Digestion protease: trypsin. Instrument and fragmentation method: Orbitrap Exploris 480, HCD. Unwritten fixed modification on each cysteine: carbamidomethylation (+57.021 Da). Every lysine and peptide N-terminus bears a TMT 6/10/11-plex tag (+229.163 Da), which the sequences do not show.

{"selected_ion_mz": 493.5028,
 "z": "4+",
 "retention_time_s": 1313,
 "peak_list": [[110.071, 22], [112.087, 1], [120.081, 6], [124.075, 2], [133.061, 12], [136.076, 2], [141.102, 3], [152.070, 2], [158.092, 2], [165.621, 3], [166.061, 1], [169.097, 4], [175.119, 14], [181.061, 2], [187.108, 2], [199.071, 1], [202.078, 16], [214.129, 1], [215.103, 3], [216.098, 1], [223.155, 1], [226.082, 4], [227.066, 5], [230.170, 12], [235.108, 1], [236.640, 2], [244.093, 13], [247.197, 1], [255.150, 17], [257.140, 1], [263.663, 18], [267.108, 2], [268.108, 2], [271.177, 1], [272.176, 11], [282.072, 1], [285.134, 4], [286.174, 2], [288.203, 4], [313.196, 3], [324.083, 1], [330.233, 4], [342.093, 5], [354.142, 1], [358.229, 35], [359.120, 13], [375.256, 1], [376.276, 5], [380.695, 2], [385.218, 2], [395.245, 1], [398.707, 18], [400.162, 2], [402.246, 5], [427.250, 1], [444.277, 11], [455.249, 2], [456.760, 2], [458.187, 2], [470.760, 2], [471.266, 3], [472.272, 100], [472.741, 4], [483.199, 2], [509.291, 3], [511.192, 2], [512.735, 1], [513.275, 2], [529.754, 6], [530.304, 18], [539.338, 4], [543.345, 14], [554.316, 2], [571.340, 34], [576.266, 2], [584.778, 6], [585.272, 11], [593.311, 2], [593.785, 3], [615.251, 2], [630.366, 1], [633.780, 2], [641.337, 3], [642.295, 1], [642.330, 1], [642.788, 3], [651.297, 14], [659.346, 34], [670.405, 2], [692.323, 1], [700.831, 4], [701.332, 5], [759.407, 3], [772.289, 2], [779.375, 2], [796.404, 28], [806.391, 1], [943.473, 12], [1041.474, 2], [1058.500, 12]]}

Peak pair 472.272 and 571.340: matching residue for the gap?
The distance between the peaks is 99.068, which fits the residue mass of valine (V), 99.068.

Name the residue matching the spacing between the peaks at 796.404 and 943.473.
The gap comes to 147.069. The residue that fits is phenylalanine (F), residue mass 147.068.

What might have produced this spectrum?
QNVVDQDFHEQNIR
Confidence: 0.99
Also possible: nothing close

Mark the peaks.
110.07 = imm(H), 112.09 = imm(R-NH3), 120.08 = imm(F), 158.09 = y1-NH3, 175.12 = y1, 187.11 = int VD-CO, 215.10 = int VD, 216.10 = int DQ-CO, 230.17 = cleaved tag, 244.09 = int DQ, 257.14 = y4-NH3^2+, 267.11 = int HE, 271.18 = y2-NH3, 285.13 = int FH, 288.20 = y2, 330.23 = a1, 358.23 = b1, 359.12 = int DQD, 385.22 = y3-NH3, 398.71 = y6^2+, 400.16 = int DFH, 402.25 = y3, 444.28 = a2, 455.25 = b2-NH3, 458.19 = int VDQD, 472.27 = b2, 513.28 = y4-NH3, 529.75 = y8^2+, 530.30 = y4, 543.35 = a3, 554.32 = b3-NH3, 571.34 = b3, 584.78 = y9-H2O^2+, 585.27 = y9-NH3^2+, 593.79 = y9^2+, 641.34 = y5-H2O, 642.30 = y10-H2O^2+, 642.79 = y10-NH3^2+, 651.30 = y10^2+, 659.35 = y5, 670.41 = b4, 692.32 = y11-NH3^2+, 700.83 = y11^2+, 701.33 = y11^2+ 13C, 779.38 = y6-NH3, 796.40 = y6, 943.47 = y7, 1041.47 = y8-NH3, 1058.50 = y8

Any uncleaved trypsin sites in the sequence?
None.